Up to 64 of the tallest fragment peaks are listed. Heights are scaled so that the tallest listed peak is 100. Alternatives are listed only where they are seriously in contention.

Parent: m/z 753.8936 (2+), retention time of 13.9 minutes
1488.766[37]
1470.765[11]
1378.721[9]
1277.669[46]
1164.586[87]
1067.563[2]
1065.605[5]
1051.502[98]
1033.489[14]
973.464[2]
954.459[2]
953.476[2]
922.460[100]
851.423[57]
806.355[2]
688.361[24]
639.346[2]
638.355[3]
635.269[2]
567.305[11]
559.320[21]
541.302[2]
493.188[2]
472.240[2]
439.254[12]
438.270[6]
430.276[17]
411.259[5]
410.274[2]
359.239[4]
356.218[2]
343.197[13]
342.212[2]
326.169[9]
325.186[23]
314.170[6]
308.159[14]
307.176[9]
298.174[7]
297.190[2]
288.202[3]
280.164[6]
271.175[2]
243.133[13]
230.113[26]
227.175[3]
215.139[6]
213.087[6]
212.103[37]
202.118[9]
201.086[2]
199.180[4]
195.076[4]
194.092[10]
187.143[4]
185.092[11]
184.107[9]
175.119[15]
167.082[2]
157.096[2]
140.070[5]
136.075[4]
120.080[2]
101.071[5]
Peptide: QTILEAYEEAALR - very high
Mods: none; Monoisotopic mass: 1505.7726 Da; Share of listed intensity explained: 81%; Bond coverage: 12 of 12; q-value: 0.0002; Neutral mass: 1505.773 Da; Order not shown by the fragments: none
Explained peaks: 175.119 -> y1, 288.202 -> y2, 359.239 -> y3, 430.276 -> y4, 559.320 -> y5, 688.361 -> y6, 851.423 -> y7, 922.460 -> y8, 1051.502 -> y9, 1164.586 -> y10, 1277.669 -> y11, 1378.721 -> y12, 230.113 -> b2, 343.197 -> b3, 271.175 -> y2-NH3, 342.212 -> y3-NH3, 541.302 -> y5-H2O, 1033.489 -> y9-H2O, 212.103 -> b2-H2O, 213.087 -> b2-NH3, 325.186 -> b3-H2O, 326.169 -> b3-NH3, 438.270 -> b4-H2O, 439.254 -> b4-NH3, 638.355 -> b6-H2O, 101.071 -> a1, 202.118 -> a2, 187.143 -> TI-CO internal, 199.180 -> IL-CO internal, 201.086 -> EA internal, 215.139 -> TI internal, 227.175 -> IL internal, 243.133 -> LE internal, 314.170 -> LEA internal, 356.218 -> ILE internal, 493.188 -> EAYE internal, 136.075 -> immonium Y

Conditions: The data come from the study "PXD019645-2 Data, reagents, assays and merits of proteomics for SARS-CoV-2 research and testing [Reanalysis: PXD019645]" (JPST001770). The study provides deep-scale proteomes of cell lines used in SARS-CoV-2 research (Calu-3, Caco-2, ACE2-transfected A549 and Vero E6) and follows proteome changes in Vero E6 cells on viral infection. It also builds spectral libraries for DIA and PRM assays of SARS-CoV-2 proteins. Digestion enzyme: trypsin. Instrument for these spectra: Orbitrap Fusion Lumos.